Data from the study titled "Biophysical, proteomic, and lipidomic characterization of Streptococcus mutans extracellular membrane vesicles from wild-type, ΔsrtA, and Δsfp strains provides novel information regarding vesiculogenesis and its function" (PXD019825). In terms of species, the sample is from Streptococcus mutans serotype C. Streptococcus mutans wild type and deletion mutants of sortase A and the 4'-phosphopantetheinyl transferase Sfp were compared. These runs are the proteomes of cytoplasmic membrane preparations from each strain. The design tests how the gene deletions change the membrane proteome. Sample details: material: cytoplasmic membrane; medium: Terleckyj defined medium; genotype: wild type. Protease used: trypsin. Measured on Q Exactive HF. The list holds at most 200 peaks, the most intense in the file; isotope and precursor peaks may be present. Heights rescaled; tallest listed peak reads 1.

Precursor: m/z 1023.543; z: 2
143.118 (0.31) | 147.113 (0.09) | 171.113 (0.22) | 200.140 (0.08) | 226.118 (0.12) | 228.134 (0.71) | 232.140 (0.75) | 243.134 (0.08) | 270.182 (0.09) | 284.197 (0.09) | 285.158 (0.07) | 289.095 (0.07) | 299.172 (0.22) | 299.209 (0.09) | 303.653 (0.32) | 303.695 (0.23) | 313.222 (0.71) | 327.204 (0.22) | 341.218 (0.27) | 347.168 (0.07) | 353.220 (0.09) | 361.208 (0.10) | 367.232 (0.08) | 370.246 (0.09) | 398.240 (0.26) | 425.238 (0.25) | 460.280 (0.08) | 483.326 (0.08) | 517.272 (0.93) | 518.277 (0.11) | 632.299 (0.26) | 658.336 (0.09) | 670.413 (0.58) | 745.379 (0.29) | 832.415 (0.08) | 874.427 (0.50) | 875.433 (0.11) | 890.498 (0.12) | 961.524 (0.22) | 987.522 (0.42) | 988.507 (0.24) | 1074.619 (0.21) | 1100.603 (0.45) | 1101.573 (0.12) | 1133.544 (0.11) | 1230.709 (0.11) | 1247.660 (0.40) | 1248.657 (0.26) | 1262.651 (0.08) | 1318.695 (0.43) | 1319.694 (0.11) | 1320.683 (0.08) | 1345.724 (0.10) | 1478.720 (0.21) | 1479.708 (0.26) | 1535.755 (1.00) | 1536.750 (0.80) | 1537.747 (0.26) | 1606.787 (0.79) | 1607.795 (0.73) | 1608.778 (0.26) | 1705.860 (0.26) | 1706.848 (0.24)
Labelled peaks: 232.140 = y2+, 347.168 = y3+, 517.272 = y5+, 632.299 = y6+, 745.379 = y7+, 874.427 = y8+, 1100.603 = y10+, 1247.660 = y11+, 1318.695 = y12+, 1478.720 = y13+, 1535.755 = y14+, 1606.787 = y15+, 1705.860 = y16+, 171.113 = b2+, 228.134 = b3+, 341.218 = b4+, 143.118 = a2+, 200.140 = a3+, 313.222 = a4+, 243.134 = internal IE, 270.182 = internal GIV, 284.197 = internal IVA, 289.095 = internal AGC[Carbamidomethyl], 327.204 = internal GGIV, 518.277 = y5+ iso1, 875.433 = y8+ iso1, 1248.657 = y11+ iso1, 1319.694 = y12+ iso1, 1536.750 = y14+ iso1, 1537.747 = y14+ iso2, 1607.795 = y15+ iso1
Possible identities:
- LGGIVAGC[Carbamidomethyl]AFLIELDGLDGR (confidence 0.99)
Molecular formula: C90H148N24O28S | Calculated monoisotopic mass: 2045.0616 Da | Backbone bonds with an ion: 15 of 19 | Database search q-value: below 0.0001 | Observed mass: 2045.071 Da